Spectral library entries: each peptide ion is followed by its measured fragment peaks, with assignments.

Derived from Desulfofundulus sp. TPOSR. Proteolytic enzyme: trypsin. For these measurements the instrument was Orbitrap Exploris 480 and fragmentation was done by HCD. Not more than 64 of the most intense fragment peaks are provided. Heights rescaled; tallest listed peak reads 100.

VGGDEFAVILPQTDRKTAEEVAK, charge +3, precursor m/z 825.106
m=101.0717 i=7 <Q immonium>
m=110.0720 i=9
m=120.0818 i=12 <F immonium>
m=129.1026 i=82 <a2>
m=130.0869 i=7 <y1-NH3>
m=136.0763 i=8
m=147.1140 i=9 <y1>
m=157.0986 i=14 <b2>
m=175.1206 i=9
m=199.1828 i=12
m=213.0885 i=12
m=213.1629 i=9 <internal VI>
m=230.0789 i=9 <internal GGD>
m=245.0791 i=7 <internal DE>
m=251.1047 i=8
m=284.1998 i=9 <internal AVI>
m=329.1478 i=19 <b4>
m=359.1229 i=8 <internal GGDE>
m=430.1982 i=9 <a5>
m=440.1793 i=7 <b5-H2O>
m=444.7662 i=7
m=458.1972 i=14 <b5>
m=495.2420 i=7
m=506.1956 i=10
m=560.2414 i=7
m=577.2509 i=13
m=600.1690 i=12
m=608.3232 i=8
m=628.3250 i=11 <y6-H2O>
m=663.8421 i=10
m=664.3416 i=11
m=676.2963 i=19 <b7>
m=679.3674 i=13 <y12-H2O 2+>
m=728.4010 i=7
m=736.8936 i=67 <y13 2+>
m=747.3732 i=7 <a8>
m=775.3716 i=8 <b8>
m=789.3917 i=8
m=793.4345 i=46 <y14 2+>
m=794.4489 i=17
m=804.0738 i=12
m=807.4556 i=13
m=819.1024 i=9 <precursor-H2O 3+>
m=819.7628 i=15
m=820.4199 i=8
m=849.9777 i=74 <y15 2+>
m=877.5055 i=10
m=887.5124 i=15
m=888.4913 i=15
m=889.4796 i=13
m=899.5142 i=70 <y16 2+>
m=935.0269 i=73 <y17 2+>
m=935.5311 i=100 <y17 2+ 13C>
m=999.5167 i=9
m=1008.5609 i=44 <y18 2+>
m=1041.5101 i=7
m=1073.0990 i=15 <y19 2+>
m=1101.6050 i=7
m=1130.6035 i=7 <y20 2+>
m=1159.1168 i=10 <y21 2+>
m=1187.6240 i=18 <y22 2+>
m=1188.1284 i=37 <y22 2+ 13C>
m=1472.7728 i=19 <y13>
m=1473.8184 i=8
Assignment confidence: very strong, 99%